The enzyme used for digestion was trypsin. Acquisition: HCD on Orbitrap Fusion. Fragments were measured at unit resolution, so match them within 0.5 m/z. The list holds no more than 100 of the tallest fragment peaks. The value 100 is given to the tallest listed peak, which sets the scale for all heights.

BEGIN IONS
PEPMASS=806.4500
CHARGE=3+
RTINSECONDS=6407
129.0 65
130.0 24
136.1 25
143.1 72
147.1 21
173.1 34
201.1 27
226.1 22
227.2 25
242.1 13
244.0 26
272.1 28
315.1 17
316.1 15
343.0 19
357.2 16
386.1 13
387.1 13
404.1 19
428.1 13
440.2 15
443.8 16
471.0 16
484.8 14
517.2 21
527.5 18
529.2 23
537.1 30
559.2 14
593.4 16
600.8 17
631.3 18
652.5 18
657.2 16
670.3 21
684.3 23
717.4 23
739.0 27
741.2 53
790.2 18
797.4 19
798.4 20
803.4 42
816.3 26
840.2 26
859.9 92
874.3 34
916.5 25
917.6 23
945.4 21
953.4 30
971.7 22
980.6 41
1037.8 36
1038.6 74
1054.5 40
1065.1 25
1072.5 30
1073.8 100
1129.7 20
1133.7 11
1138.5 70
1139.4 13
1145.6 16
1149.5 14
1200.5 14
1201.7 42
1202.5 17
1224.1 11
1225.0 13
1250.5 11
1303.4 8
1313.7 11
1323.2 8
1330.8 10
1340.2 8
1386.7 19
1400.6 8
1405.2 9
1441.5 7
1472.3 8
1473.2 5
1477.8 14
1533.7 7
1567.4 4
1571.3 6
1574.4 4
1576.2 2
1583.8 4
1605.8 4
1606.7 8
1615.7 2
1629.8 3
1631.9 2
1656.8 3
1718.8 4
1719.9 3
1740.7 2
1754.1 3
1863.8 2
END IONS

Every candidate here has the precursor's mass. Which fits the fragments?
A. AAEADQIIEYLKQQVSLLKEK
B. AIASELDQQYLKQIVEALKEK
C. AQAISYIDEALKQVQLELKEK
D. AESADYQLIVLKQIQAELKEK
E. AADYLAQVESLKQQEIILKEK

Answer: A (AAEADQIIEYLKQQVSLLKEK). Ion types: b and y; matched: 25 for A, 11 for B, 8 for C, 5 for D and 6 for E.

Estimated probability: 99%
Identified fragments: 1073.8: y18^2 | 859.9: y14^2 | 143.1: b2 | 1138.5: y19^2 | 129.0: y1-18 | 803.4: y13^2 | 980.6: y16^2 | 1037.8: y17^2 | 537.1: y9^2 | 1072.5: y9 | 272.1: b3 | 739.0: y12^2 | 244.0: a3 | 816.3: y7 | 136.1: Imm-Y | 916.5: y15^2 | 717.4: y6 | 971.7: y16-18^2 | 147.1: y1 | 517.2: y4 | 798.4: y7-18 | 404.1: y3 | 343.0: b4 | 600.8: y10^2 | 315.1: a4 | 657.2: y11^2 | 440.2: b5-18 | 1200.5: y10 | 386.1: y3-18 | 1313.7: y11 | 1605.8: y13 | 1718.8: y14 | 1583.8: b14-18 | 1719.9: y14 iso1